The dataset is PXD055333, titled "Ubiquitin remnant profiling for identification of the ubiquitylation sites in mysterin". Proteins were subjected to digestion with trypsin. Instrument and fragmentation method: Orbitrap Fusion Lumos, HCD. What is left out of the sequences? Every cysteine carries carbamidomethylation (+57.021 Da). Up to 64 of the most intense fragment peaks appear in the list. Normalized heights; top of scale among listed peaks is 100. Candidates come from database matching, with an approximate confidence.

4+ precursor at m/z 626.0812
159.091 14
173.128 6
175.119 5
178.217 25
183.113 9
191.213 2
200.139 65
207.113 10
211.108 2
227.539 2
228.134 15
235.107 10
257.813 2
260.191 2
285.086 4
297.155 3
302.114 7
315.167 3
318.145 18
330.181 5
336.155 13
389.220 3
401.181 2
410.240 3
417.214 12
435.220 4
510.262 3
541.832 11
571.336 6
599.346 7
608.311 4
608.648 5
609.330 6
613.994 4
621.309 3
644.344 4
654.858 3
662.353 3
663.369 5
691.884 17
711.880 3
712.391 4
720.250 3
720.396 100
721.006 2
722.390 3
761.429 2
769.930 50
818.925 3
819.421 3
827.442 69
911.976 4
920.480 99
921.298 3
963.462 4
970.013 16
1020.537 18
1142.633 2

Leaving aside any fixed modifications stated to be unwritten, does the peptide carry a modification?
Yes. Mods: a diglycine remnant of ubiquitin on K14.

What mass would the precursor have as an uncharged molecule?
Subtract 1.00728 from the m/z and multiply the result by 4: 2500.296 Da.

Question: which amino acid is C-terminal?
R (arginine).

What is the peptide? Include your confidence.
NISFTVWDVGGQDK(+114.04)IRPLWR [very strong]

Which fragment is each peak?
159.091,W immonium
175.119,y1
200.139,a2
207.113,int SF-CO
211.108,b2-NH3
228.134,b2
235.107,int SF
297.155,b3-H2O
302.114,int WD
315.167,b3
318.145,int SFT-H2O
336.155,int SFT
401.181,int VWD
435.220,int SFTV
541.832,y7++
571.336,y4
599.346,y8++
613.994,y14+++
644.344,b6-H2O
654.858,y9-NH3++
662.353,b6
663.369,y9++
691.884,y10++
711.880,y11-NH3++
720.396,y11++
761.429,y12-NH3++
769.930,y12++
818.925,y13-NH3++
819.421,y13-NH3++ M+1
827.442,y13++
911.976,y14-NH3++
920.480,y14++
963.462,b8
970.013,y15++
1020.537,y16++

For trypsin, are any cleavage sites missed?
There are none.

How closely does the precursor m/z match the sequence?
Compared with the calculated m/z (626.0817), the error amounts to -0.7 ppm.

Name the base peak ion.
m/z 720.396 is labelled y11++, which refers to the last 11 residues (GGQDKIRPLWR), charge 2+.